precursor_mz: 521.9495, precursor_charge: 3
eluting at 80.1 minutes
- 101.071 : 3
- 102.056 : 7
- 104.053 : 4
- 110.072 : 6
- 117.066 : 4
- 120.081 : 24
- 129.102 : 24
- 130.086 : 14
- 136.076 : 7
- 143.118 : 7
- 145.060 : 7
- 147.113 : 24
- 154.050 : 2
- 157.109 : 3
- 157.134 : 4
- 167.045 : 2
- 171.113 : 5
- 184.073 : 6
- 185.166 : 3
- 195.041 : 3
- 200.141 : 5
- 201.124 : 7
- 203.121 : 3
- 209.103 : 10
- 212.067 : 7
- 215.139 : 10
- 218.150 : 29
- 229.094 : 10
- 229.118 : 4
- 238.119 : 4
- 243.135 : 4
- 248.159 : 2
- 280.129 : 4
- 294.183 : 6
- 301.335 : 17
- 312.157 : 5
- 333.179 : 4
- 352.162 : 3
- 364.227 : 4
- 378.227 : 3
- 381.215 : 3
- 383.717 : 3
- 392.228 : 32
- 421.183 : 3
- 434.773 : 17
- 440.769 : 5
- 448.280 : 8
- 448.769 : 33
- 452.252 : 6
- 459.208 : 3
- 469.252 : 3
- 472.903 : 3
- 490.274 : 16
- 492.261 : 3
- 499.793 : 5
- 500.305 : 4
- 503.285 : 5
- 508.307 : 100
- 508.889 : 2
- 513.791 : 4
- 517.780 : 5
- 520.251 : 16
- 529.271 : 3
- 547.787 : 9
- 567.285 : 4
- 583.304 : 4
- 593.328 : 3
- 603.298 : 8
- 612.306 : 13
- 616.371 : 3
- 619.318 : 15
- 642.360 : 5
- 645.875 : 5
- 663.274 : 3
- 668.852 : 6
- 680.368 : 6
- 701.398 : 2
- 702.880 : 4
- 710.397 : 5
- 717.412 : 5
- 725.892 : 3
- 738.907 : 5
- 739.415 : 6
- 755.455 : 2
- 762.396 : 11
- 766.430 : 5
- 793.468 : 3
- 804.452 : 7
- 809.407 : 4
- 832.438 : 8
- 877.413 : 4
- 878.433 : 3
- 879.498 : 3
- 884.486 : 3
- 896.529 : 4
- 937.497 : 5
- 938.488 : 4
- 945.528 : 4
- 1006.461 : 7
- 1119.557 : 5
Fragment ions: 147.11 = y1 +K, 294.18 = y2 +F, 381.22 = y3 +S, 452.25 = y4 +A, 567.29 = y5 +D, 680.37 = y6 +L, 809.41 = y7 +E, 645.88 = y11 2+, 710.40 = y12 2+ +E, 738.91 = y13 2+ +G, 145.06 = b2 +SG, 529.27 = b5 +EVR, 642.36 = b6 +L, 755.46 = b7 +I, 378.23 = b7 2+, 884.49 = b8 +E, 129.10 = y1-H2O, 130.09 = y1-NH3, 701.40 = y12-H2O 2+, 490.27 = b9-H2O 2+, 547.79 = b10-H2O 2+, 583.30 = b11-H2O 2+, 117.07 = a2, 102.06 = immonium E, 120.08 = immonium F, 739.42 = y13 2+ 13C
Candidate sequences:
  SGEVRLIELDASFK (confidence 0.99)
Theoretical neutral mass: 1562.8304 Da
Error: -2.4 ppm
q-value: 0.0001
Species: Mus musculus

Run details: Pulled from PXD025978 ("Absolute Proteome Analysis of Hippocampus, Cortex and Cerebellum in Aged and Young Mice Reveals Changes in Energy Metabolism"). The specimen is from Mus musculus. Experimental condition: strain: C57BL/10J; extract: SDS lysate, MED FASP LysC and trypsin digest. The peptides come from proteins digested with trypsin. Data were collected with HCD fragmentation on Q Exactive HF.